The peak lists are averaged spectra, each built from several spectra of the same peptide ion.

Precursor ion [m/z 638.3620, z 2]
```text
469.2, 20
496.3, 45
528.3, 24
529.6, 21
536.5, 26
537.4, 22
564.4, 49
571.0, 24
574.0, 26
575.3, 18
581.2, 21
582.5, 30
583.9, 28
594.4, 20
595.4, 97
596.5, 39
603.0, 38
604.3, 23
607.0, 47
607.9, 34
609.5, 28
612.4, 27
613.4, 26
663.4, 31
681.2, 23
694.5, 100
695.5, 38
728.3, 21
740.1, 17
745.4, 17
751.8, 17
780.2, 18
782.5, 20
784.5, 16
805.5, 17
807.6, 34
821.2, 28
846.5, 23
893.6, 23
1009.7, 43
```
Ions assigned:
496.3	y4
595.4	y5 +V
694.5	y6 +V
807.6	y7 +L
1009.7	y9 +TT
574.0	y10(2+) +H
469.2	b4
893.6	b8
663.4	b6-H2O
596.5	y5 M+1
695.5	y6 M+1
ID: EHTTLVVIAHR
Confidence: confident
Next best: none found
Calculated mass: 1274.7095 Da
Protein match: Multidrug resistance-like ATP-binding protein MdlB (mdlB, P0AAG5)
Order not fixed by the main ion series: A9-R11

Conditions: Taxonomy: Escherichia coli. Acquired with CID fragmentation. Expect fragment mass errors of up to 0.5 m/z.